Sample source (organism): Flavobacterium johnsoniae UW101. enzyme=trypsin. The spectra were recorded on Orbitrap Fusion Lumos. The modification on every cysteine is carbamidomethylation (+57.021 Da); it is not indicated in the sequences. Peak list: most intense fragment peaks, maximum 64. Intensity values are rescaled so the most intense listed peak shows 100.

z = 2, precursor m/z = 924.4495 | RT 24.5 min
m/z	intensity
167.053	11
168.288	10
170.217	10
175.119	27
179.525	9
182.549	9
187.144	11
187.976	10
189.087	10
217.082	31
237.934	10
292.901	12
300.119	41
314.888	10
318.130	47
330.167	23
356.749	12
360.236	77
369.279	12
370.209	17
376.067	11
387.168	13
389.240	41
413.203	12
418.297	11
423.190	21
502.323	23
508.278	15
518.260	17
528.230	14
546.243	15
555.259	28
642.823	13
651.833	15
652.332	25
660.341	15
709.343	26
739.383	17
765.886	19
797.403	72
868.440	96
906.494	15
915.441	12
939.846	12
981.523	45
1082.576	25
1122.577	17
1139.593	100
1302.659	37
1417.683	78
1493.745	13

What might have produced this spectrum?
SETIDYGTIAHNADGKR (prob. 99%)

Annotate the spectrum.
y1 (175.119) | y3 (360.236) | y6 (660.341) | y7 (797.403) | y8 (868.440) | y9 (981.523) | y10 (1082.576) | y11 (1139.593) | y12 (1302.659) | y12++ (651.833) | y13 (1417.683) | y13++ (709.343) | y14++ (765.886) | b2 (217.082) | b3 (318.130) | b5 (546.243) | y12-H2O++ (642.823) | b3-H2O (300.119) | b4-H2O (413.203) | b5-H2O (528.230) | a2 (189.087) | parent-H2O++ (915.441) | int(TID) (330.167)

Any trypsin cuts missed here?
After K16; 1 in total.

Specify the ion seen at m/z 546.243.
m/z 546.243: b5, the first 5 residues (SETID), charge 1+.

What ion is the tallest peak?
Ion y11 is the peak at m/z 1139.593: the last 11 residues (GTIAHNADGKR), charge 1+.